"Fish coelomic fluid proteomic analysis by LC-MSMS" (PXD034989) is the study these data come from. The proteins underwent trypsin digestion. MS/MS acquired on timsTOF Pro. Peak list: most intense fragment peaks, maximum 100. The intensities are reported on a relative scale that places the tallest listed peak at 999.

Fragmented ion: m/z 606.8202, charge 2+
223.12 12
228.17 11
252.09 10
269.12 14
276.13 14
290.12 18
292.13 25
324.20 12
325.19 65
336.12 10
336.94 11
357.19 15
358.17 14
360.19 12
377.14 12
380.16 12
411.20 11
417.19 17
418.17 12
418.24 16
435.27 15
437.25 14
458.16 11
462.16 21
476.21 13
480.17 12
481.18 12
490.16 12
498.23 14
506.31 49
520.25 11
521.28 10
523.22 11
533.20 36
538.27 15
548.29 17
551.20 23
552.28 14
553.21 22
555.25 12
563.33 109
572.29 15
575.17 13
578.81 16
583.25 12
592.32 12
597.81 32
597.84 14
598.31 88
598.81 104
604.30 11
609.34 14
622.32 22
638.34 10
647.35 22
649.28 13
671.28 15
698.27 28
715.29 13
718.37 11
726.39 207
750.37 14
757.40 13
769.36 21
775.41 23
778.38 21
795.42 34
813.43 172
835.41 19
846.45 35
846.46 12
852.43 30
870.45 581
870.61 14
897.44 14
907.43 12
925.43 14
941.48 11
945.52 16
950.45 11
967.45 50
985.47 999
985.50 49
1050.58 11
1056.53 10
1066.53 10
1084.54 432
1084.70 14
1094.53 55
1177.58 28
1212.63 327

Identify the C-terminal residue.
The residue is arginine (R).

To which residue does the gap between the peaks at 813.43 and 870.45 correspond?
gap=57.02; residue=glycine (G); residue mass=57.02

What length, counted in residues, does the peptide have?
Peptide length = 11 residues.

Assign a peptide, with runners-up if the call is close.
KVDGSYGAFLR (confidence 0.99)

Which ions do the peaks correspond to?
y9: 985.47
y8: 870.45
y10: 1084.54
prec: 1212.63
y6: 726.39
y7: 813.43
y5: 563.33
prec-17^2 isotope: 598.81
prec-17^2: 598.31
b3-18: 325.19
y9-18: 967.45
y4: 506.31
y7-18: 795.42
prec-18^2: 597.81
y8-18: 852.43
internal-YGA: 292.13
b8: 778.38
y3-17: 418.24
y3: 435.27
a8: 750.37
b9: 925.43
b9-18: 907.43
b2: 228.17
y10-18: 1066.53

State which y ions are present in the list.
y3, y4, y5, y6, y7, y8, y9 and y10.